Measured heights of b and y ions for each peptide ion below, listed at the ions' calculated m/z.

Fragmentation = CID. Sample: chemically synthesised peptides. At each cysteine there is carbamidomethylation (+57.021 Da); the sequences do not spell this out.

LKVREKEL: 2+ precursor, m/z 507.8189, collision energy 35
peak 242.186 / 7 (b(2))
peak 341.255 / 2 (b(3))
peak 377.750 / 13 (b(6)²⁺)
peak 389.239 / 9 (y(3))
peak 442.272 / 100 (b(7)²⁺)
peak 451.277 / 72 (y(7)²⁺)
peak 497.356 / 4 (b(4))
peak 626.398 / 9 (b(5))
peak 674.383 / 9 (y(5))
peak 754.493 / 30 (b(6))
peak 773.452 / 46 (y(6))
peak 901.547 / 4 (y(7))

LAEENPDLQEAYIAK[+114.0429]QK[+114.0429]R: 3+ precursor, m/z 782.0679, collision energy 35
peak 314.171 / 2 (b(3))
peak 417.257 / 1 (y(2))
peak 429.749 / 2 (y(5)²⁺)
peak 443.214 / 3 (b(4))
peak 486.291 / 2 (y(6)²⁺)
peak 545.315 / 2 (y(3))
peak 557.257 / 5 (b(5))
peak 567.823 / 2 (y(7)²⁺)
peak 603.341 / 1 (y(8)²⁺)
peak 667.862 / 2 (y(9)²⁺)
peak 731.892 / 3 (y(10)²⁺)
peak 787.453 / 2 (y(4))
peak 788.434 / 2 (y(11)²⁺)
peak 845.947 / 5 (y(12)²⁺)
peak 858.490 / 3 (y(5))
peak 894.474 / 100 (y(13)²⁺)
peak 951.495 / 20 (y(14)²⁺)
peak 971.574 / 1 (y(6))
peak 1016.016 / 12 (y(15)²⁺)
peak 1080.538 / 10 (y(16)²⁺)
peak 1085.542 / 1 (b(17)²⁺)
peak 1116.056 / 5 (y(17)²⁺)
peak 1134.638 / 1 (y(7))

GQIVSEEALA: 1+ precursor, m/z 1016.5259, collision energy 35
peak 614.314 / 1 (b(6))
peak 743.357 / 4 (b(7))
peak 814.394 / 23 (b(8))
peak 927.478 / 100 (b(9))

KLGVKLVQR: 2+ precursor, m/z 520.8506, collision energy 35
peak 175.119 / 7 (y(1))
peak 242.186 / 8 (b(2))
peak 303.178 / 6 (y(2))
peak 322.216 / 3 (y(5)²⁺)
peak 369.765 / 5 (b(7)²⁺)
peak 371.750 / 6 (y(6)²⁺)
peak 398.276 / 12 (b(4))
peak 400.261 / 26 (y(7)²⁺)
peak 402.246 / 12 (y(3))
peak 433.795 / 2 (b(8)²⁺)
peak 456.803 / 100 (y(8)²⁺)
peak 515.330 / 20 (y(4))
peak 526.371 / 3 (b(5))
peak 639.455 / 5 (b(6))
peak 643.425 / 28 (y(5))
peak 738.524 / 4 (b(7))
peak 742.493 / 6 (y(6))
peak 799.515 / 48 (y(7))
peak 866.582 / 5 (b(8))
peak 912.599 / 13 (y(8))

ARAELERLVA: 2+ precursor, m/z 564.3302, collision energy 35
peak 189.123 / 2 (y(2))
peak 228.146 / 7 (b(2))
peak 271.158 / 1 (b(5)²⁺)
peak 299.183 / 2 (b(3))
peak 335.680 / 3 (b(6)²⁺)
peak 413.730 / 49 (b(7)²⁺)
peak 415.243 / 2 (y(7)²⁺)
peak 428.225 / 19 (b(4))
peak 450.761 / 5 (y(8)²⁺)
peak 458.309 / 21 (y(4))
peak 470.272 / 28 (b(8)²⁺)
peak 519.806 / 60 (b(9)²⁺)
peak 528.812 / 100 (y(9)²⁺)
peak 541.309 / 20 (b(5))
peak 587.351 / 6 (y(5))
peak 670.352 / 22 (b(6))
peak 700.435 / 32 (y(6))
peak 826.453 / 2 (b(7))
peak 829.478 / 12 (y(7))
peak 900.515 / 39 (y(8))

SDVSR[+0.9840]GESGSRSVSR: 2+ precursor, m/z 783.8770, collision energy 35
peak 389.167 / 1 (b(4))
peak 418.223 / 1 (y(8)²⁺)
peak 448.251 / 3 (y(4))
peak 511.255 / 23 (y(10)²⁺)
peak 589.797 / 2 (y(11)²⁺)
peak 604.353 / 1 (y(5))
peak 653.305 / 1 (b(13)²⁺)
peak 682.847 / 100 (y(13)²⁺)
peak 691.385 / 1 (y(6))
peak 732.316 / 2 (b(7))
peak 748.406 / 3 (y(7))
peak 819.348 / 2 (b(8))
peak 835.438 / 8 (y(8))
peak 964.481 / 2 (y(9))
peak 1021.502 / 6 (y(10))
peak 1392.635 / 1 (b(14))

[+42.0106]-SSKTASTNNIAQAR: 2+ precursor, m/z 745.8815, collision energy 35
peak 246.156 / 7 (y(2))
peak 345.177 / 5 (b(3))
peak 353.174 / 2 (b(7)²⁺)
peak 374.215 / 12 (y(3))
peak 393.714 / 1 (y(7)²⁺)
peak 410.196 / 7 (b(8)²⁺)
peak 445.252 / 44 (y(4))
peak 446.225 / 18 (b(4))
peak 517.262 / 12 (b(5))
peak 523.759 / 1 (b(10)²⁺)
peak 558.336 / 17 (y(5))
peak 559.278 / 2 (b(11)²⁺)
peak 573.797 / 1 (y(11)²⁺)
peak 604.294 / 3 (b(6))
peak 637.844 / 22 (y(12)²⁺)
peak 672.379 / 35 (y(6))
peak 681.360 / 29 (y(13)²⁺)
peak 705.341 / 2 (b(7))
peak 786.422 / 27 (y(7))
peak 819.384 / 3 (b(8))
peak 887.469 / 48 (y(8))
peak 933.427 / 3 (b(9))
peak 974.501 / 96 (y(9))
peak 1045.538 / 85 (y(10))
peak 1046.511 / 36 (b(10))
peak 1117.548 / 3 (b(11))
peak 1146.586 / 100 (y(11))
peak 1245.607 / 3 (b(12))
peak 1316.644 / 2 (b(13))

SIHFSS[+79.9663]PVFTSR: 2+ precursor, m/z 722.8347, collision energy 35
peak 262.151 / 3 (y(2))
peak 338.182 / 19 (b(3))
peak 363.199 / 8 (y(3))
peak 468.205 / 1 (b(8)²⁺)
peak 485.251 / 15 (b(4))
peak 510.267 / 15 (y(4))
peak 554.247 / 4 (y(9)²⁺)
peak 572.283 / 5 (b(5))
peak 592.263 / 3 (b(10)²⁺)
peak 609.336 / 4 (y(5))
peak 622.777 / 100 (y(10)²⁺)
peak 635.779 / 2 (b(11)²⁺)
peak 679.319 / 5 (y(11)²⁺)
peak 706.388 / 43 (y(6))
peak 739.281 / 1 (b(6))
peak 873.387 / 6 (y(7))
peak 935.402 / 5 (b(8))
peak 960.419 / 20 (y(8))
peak 1082.471 / 7 (b(9))
peak 1107.487 / 17 (y(9))
peak 1244.546 / 1 (y(10))

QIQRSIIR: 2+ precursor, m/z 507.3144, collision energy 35
peak 175.119 / 58 (y(1))
peak 242.150 / 5 (b(2))
peak 288.203 / 13 (y(2))
peak 322.714 / 3 (y(5)²⁺)
peak 386.743 / 5 (y(6)²⁺)
peak 401.287 / 11 (y(3))
peak 420.259 / 5 (b(7)²⁺)
peak 443.285 / 8 (y(7)²⁺)
peak 488.319 / 39 (y(4))
peak 526.310 / 5 (b(4))
peak 613.342 / 5 (b(5))
peak 726.426 / 21 (b(6))
peak 772.479 / 3 (y(6))
peak 839.510 / 100 (b(7))
peak 885.563 / 3 (y(7))

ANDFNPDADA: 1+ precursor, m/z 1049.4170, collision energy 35
peak 301.114 / 1 (b(3))
peak 448.183 / 3 (b(4))
peak 488.199 / 80 (y(5))
peak 562.226 / 28 (b(5))
peak 602.242 / 29 (y(6))
peak 659.278 / 3 (b(6))
peak 749.310 / 8 (y(7))
peak 774.305 / 16 (b(7))
peak 845.342 / 54 (b(8))
peak 864.337 / 7 (y(8))
peak 960.369 / 100 (b(9))
peak 978.380 / 8 (y(9))

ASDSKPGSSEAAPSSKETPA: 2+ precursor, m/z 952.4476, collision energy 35
peak 361.135 / 5 (b(4))
peak 489.230 / 6 (b(5))
peak 545.293 / 2 (y(5))
peak 586.283 / 2 (b(6))
peak 631.299 / 5 (y(13)²⁺)
peak 632.325 / 2 (y(6))
peak 708.336 / 6 (y(15)²⁺)
peak 730.337 / 1 (b(8))
peak 744.352 / 2 (b(16)²⁺)
peak 772.384 / 7 (y(16)²⁺)
peak 808.874 / 8 (b(17)²⁺)
peak 816.410 / 100 (y(8))
peak 817.369 / 16 (b(9))
peak 859.397 / 61 (b(18)²⁺)
peak 873.413 / 5 (y(18)²⁺)
peak 887.447 / 6 (y(9))
peak 907.924 / 3 (b(19)²⁺)
peak 916.929 / 5 (y(19)²⁺)
peak 958.484 / 2 (y(10))
peak 1017.448 / 8 (b(11))
peak 1087.527 / 2 (y(11))
peak 1088.485 / 42 (b(12))
peak 1174.559 / 3 (y(12))
peak 1185.538 / 2 (b(13))
peak 1261.591 / 1 (y(13))
peak 1272.570 / 4 (b(14))
peak 1318.612 / 2 (y(14))
peak 1359.602 / 3 (b(15))
peak 1415.665 / 48 (y(15))
peak 1616.740 / 3 (b(17))
peak 1717.787 / 2 (b(18))

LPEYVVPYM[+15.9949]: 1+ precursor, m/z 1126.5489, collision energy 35
peak 329.117 / 1 (y(2))
peak 426.169 / 26 (y(3))
peak 503.250 / 3 (b(4))
peak 525.238 / 10 (y(4))
peak 602.318 / 15 (b(5))
peak 701.387 / 100 (b(6))
peak 798.440 / 2 (b(7))
peak 961.503 / 10 (b(8))
peak 1013.465 / 1 (y(8))

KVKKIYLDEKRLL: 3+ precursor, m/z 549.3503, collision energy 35
peak 228.171 / 2 (b(2))
peak 245.186 / 1 (y(2))
peak 265.195 / 1 (y(4)²⁺)
peak 299.226 / 1 (b(5)²⁺)
peak 329.716 / 20 (y(5)²⁺)
peak 356.266 / 3 (b(3))
peak 380.758 / 2 (b(6)²⁺)
peak 387.229 / 6 (y(6)²⁺)
peak 401.287 / 7 (y(3))
peak 437.300 / 9 (b(7)²⁺)
peak 443.771 / 9 (y(7)²⁺)
peak 484.361 / 5 (b(4))
peak 494.813 / 20 (b(8)²⁺)
peak 525.303 / 18 (y(8)²⁺)
peak 529.382 / 41 (y(4))
peak 559.334 / 4 (b(9)²⁺)
peak 581.845 / 13 (y(9)²⁺)
peak 597.445 / 3 (b(5))
peak 623.382 / 3 (b(10)²⁺)
peak 645.893 / 23 (y(10)²⁺)
peak 658.425 / 23 (y(5))
peak 701.432 / 10 (b(11)²⁺)
peak 709.940 / 50 (y(11)²⁺)
peak 757.974 / 4 (b(12)²⁺)
peak 759.474 / 100 (y(12)²⁺)
peak 760.508 / 18 (b(6))
peak 773.452 / 20 (y(6))
peak 873.592 / 2 (b(7))
peak 886.536 / 6 (y(7))
peak 988.619 / 12 (b(8))
peak 1049.599 / 5 (y(8))
peak 1162.683 / 4 (y(9))

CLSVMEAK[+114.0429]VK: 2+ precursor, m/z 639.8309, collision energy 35
peak 246.181 / 46 (y(2))
peak 274.122 / 31 (b(2))
peak 344.703 / 1 (y(5)²⁺)
peak 361.154 / 23 (b(3))
peak 410.223 / 2 (y(6)²⁺)
peak 459.758 / 2 (y(7)²⁺)
peak 460.222 / 9 (b(4))
peak 488.319 / 25 (y(3))
peak 503.273 / 8 (y(8)²⁺)
peak 517.244 / 3 (b(8)²⁺)
peak 559.356 / 37 (y(4))
peak 566.778 / 2 (b(9)²⁺)
peak 591.263 / 9 (b(5))
peak 688.399 / 44 (y(5))
peak 720.305 / 5 (b(6))
peak 791.343 / 7 (b(7))
peak 819.439 / 100 (y(6))
peak 918.508 / 35 (y(7))
peak 1005.540 / 100 (y(8))
peak 1033.480 / 9 (b(8))
peak 1132.549 / 18 (b(9))